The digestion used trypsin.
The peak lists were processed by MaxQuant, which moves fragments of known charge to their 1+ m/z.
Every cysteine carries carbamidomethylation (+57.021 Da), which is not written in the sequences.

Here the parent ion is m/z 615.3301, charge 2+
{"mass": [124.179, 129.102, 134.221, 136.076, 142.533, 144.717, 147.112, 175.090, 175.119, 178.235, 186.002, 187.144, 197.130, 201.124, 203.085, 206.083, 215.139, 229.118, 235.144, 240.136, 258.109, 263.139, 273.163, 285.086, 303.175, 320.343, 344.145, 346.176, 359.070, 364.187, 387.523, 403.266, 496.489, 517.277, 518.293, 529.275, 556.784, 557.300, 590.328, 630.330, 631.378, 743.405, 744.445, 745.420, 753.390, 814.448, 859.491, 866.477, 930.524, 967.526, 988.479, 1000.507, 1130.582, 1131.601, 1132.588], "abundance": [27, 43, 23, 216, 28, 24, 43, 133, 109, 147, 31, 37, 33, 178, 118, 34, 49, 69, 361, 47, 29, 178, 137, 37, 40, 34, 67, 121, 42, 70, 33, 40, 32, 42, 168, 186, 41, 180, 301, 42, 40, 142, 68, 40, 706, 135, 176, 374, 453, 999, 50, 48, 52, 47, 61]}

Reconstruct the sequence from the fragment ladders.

Precursor (2+) at m/z 615.3301: neutral mass 1228.646 Da.

y series from the C-terminal end, starting value H2O + H+ (19.018):
y1 175.119: +156.101 = R
y(n) 590.328: +415.209 = a gap, not read here
y(n) 753.390: +163.062 = Y
y(n) 866.477: +113.087 = L/I
y(n) 967.526: +101.049 = T
y(n) 1130.582: +163.056 = Y
Last y ion to MH+: 99.07 = V

b ions, from the N-terminus, starting at a proton (1.007):
b2 263.139: +262.132 = a mass that would fit V + Y
b3 364.187: +101.048 = T

The steps fix VYTLY<gap 415.209>R, where a mass stands for residues that they leave open. I and L are not distinguished.

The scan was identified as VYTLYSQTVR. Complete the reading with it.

The gap of 415.209 is SQTV, calculated 415.207.
Its calculated mass is 1228.645 Da, and the precursor gives 1228.646.

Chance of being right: 0.99
Explained peaks:
ion	m/z
imm Y	136.08
y1	175.12
int(TL-CO)	187.14
int(TL-H2O)	197.13
int(TV)	201.12
int(TL)	215.14
a2	235.14
b2	263.14
b3-H2O	346.18
b3	364.19
y9-H2O++	556.78
y5	590.33
y6	753.39
y7	866.48
y8	967.53
y9	1130.58